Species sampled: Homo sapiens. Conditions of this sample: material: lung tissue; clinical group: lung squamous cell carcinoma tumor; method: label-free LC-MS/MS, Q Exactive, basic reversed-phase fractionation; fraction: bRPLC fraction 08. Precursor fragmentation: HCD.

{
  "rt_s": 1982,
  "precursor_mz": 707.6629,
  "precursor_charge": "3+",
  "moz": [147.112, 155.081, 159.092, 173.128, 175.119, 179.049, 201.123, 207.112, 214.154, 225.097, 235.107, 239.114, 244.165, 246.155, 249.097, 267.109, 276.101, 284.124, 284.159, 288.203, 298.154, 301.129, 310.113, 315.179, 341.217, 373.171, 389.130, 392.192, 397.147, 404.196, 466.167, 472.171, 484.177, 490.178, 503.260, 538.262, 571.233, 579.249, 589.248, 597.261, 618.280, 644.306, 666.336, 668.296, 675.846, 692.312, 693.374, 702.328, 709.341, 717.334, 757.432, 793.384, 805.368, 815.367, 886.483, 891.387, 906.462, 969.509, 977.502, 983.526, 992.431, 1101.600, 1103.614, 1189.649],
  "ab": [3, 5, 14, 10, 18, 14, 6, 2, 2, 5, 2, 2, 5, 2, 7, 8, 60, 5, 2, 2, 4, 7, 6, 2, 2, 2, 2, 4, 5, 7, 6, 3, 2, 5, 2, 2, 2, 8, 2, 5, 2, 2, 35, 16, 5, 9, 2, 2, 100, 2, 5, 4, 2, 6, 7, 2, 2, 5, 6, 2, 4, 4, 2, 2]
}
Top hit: (carb)-EHSSLAFWKTDASDVKPC(cam), very strong
Modified residues: carbamylation on the N-terminus and carbamidomethylation on C18
Elemental formula: C92H137N25O31S
Calculated monoisotopic mass: 2119.9633 Da
Matched intensity: 34%
Protein: Beta-2-glycoprotein 1 (APOH, P02749)
Position in protein: 328-345
Organism: Homo sapiens
Neutral mass: 2119.967 Da
Stretches of unproven order: E1-H2, W8-K9, D11-D14
Annotated peaks: immonium W (159.092); y1 (179.049); y2 (276.101); b2 (310.113); ASDV internal (373.171); DASD internal (389.130); b3 (397.147); y3 (404.196); b4-H2O (466.167); b4 (484.177); y4 (503.260); b5-H2O (579.249); b5 (597.261); b6 (668.296); b7 (815.367); y8 (891.387); y9 (992.431)